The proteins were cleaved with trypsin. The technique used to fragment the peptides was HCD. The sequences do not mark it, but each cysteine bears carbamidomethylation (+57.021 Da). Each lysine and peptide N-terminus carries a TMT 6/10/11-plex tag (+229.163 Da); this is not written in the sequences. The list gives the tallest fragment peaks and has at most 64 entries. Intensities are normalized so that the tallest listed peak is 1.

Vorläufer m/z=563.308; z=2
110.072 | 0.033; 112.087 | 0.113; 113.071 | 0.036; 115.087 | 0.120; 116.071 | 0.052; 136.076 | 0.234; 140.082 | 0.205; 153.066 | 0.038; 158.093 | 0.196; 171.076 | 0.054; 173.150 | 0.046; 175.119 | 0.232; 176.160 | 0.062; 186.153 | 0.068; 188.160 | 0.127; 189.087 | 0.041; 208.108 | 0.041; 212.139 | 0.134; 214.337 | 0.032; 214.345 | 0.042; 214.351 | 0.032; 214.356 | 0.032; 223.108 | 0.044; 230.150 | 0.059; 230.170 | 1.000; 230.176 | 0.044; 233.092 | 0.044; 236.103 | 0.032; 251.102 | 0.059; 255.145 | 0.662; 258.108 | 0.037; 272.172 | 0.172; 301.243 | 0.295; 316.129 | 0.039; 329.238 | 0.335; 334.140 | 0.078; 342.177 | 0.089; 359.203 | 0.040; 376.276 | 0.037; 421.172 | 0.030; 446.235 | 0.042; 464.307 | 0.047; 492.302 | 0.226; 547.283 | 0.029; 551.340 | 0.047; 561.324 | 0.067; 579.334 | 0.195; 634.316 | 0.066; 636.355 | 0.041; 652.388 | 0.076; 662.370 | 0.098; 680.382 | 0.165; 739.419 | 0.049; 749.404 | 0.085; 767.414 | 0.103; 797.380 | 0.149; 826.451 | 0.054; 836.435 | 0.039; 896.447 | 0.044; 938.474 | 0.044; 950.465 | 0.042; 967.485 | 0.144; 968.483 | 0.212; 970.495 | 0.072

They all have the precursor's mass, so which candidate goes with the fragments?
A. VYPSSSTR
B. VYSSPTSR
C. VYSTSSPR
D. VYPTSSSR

The answer is VYSTSSPR, option C.

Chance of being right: 99%
Fragment annotation:
ion	m/z
immonium R-NH3	112.087
immonium Y	136.076
y1-NH3	158.093
int. ST-H2O	171.076
y1	175.119
int. ST	189.087
int. YS-CO	223.108
whole tag	230.170
int. YS-H2O	233.092
int. YS	251.102
y2-NH3	255.145
y2	272.172
a1	301.243
b1	329.238
y3-NH3	342.177
y3	359.203
y4	446.235
a2	464.307
b2	492.302
y5	547.283
a3	551.340
b3-H2O	561.324
b3	579.334
y6	634.316
a4	652.388
b4-H2O	662.370
b4	680.382
a5	739.419
b5-H2O	749.404
b5	767.414
y7	797.380
b6-H2O	836.435